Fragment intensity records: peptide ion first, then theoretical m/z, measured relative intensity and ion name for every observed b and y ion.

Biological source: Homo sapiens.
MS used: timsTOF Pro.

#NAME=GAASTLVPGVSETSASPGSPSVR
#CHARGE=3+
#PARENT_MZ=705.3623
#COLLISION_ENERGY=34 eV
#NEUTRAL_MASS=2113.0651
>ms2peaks
287.135(29) = b4|350.193(100) = y7++|361.219(29) = y3|388.183(33) = b5|393.709(46) = y8++|
458.272(29) = y4|501.267(41) = b6|545.304(17) = y5|600.335(26) = b7|602.326(58) = y6|
699.378(72) = y7|754.409(32) = b9|757.876(40) = y16++|786.410(65) = y8|807.410(35) = y17++|
857.448(44) = y9|914.476(4) = y19++|944.480(29) = y10|1045.527(10) = y11|1174.570(26) = y12|
1261.602(20) = y13
//

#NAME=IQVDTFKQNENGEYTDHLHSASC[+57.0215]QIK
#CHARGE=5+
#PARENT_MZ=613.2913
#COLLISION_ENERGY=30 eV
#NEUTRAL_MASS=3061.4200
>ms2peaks
341.218(69) = b3|388.255(79) = y3|465.727(88) = y8++|548.286(47) = y4|590.798(27) = y10++|
635.318(91) = y5|687.836(100) = b12++|698.836(98) = y12++|704.361(79) = b6|706.355(29) = y6|
780.367(94) = y13++|793.387(54) = y7|844.888(73) = y14++|873.399(79) = y15++|930.421(50) = y16++|
930.446(44) = y8|960.515(64) = b8|1043.530(42) = y9|1074.558(37) = b9|1115.993(83) = y19++
//

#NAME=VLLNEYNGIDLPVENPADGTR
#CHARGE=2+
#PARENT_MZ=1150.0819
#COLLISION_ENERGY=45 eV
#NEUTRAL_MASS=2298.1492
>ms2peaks
333.188(70) = y3|440.287(32) = b4|569.329(63) = b5|616.305(100) = y6|730.348(57) = y7|
732.393(70) = b6|903.457(32) = b8|958.459(50) = y9|1016.541(83) = b9|1055.512(87) = y10|
1131.568(70) = b10|1244.652(49) = b11|1283.623(52) = y12|1453.728(30) = y14
//

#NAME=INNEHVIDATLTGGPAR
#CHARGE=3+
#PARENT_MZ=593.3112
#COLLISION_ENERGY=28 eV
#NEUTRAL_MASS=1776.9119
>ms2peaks
279.653(48) = y6++|400.230(38) = y4|457.252(100) = y5|468.233(29) = b8++|503.751(24) = b9++|
554.275(24) = b10++|558.299(62) = y6|608.279(37) = b5|654.357(13) = y13++|661.341(33) = b12++|
671.383(30) = y7|707.347(25) = b6|718.362(30) = b14++|772.431(29) = y8|820.431(21) = b7|
843.468(13) = y9|935.458(33) = b8|958.495(18) = y10|1006.495(34) = b9|1071.579(19) = y11|
1107.543(15) = b10
//

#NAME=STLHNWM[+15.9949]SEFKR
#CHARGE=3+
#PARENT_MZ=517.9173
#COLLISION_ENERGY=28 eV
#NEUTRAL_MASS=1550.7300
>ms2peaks
303.214(74) = y2|333.682(70) = y5++|370.180(6) = b6++|439.230(100) = b4|450.282(61) = y3|
553.273(15) = b5|579.325(46) = y4|625.790(65) = y9++|666.357(56) = y5|682.332(65) = y10++|
689.316(36) = b11++|732.856(39) = y11++|739.352(47) = b6|813.392(30) = y6|886.388(32) = b7|
973.420(15) = b8|999.472(33) = y7|1113.515(15) = y8
//

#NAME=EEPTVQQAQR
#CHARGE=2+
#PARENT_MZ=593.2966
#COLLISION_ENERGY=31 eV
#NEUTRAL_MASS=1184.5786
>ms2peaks
259.092(68) = b2|303.178(33) = y2|374.215(57) = y3|502.273(39) = y4|630.332(100) = y5|
684.320(26) = b6|729.400(26) = y6|830.448(49) = y7|927.501(27) = y8
//

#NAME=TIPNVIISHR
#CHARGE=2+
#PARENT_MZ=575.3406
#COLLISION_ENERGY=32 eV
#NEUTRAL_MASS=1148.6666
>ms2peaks
312.178(72) = y2|399.210(35) = y3|512.294(61) = y4|625.378(55) = y5|724.446(100) = y6|
838.489(33) = y7|838.503(36) = b8|935.542(55) = y8
//

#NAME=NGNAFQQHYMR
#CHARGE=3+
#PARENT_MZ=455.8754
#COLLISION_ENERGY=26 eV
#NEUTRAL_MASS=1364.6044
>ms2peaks
306.159(48) = y2|357.152(56) = b4|367.674(40) = y5++|431.703(53) = y6++|449.202(27) = b8++|
469.223(83) = y3|505.237(56) = y7++|540.756(76) = y8++|606.282(56) = y4|626.288(100) = y10++|
632.279(75) = b6|734.340(48) = y5|862.399(73) = y6|1009.467(45) = y7
//

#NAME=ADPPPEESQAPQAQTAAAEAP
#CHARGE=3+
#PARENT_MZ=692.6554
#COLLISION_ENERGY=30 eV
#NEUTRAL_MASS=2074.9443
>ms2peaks
316.150(100) = y3|381.177(94) = b4|458.225(72) = y5|529.262(23) = y6|607.272(77) = b6|
736.315(28) = b7|758.368(52) = y8|823.347(17) = b8|951.405(72) = b9|1022.443(48) = b10|
1054.516(31) = y11|1318.591(19) = b13
//

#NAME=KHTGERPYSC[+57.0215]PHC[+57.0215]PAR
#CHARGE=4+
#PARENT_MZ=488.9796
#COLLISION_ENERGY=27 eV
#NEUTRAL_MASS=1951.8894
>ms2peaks
266.161(54) = b2|343.209(6) = y3|369.179(44) = y6++|503.239(73) = y4|640.298(30) = y5|
657.306(46) = b11++|725.836(57) = b12++|737.351(33) = y6|765.340(68) = y12++|844.375(100) = y14++|
984.414(16) = y8
//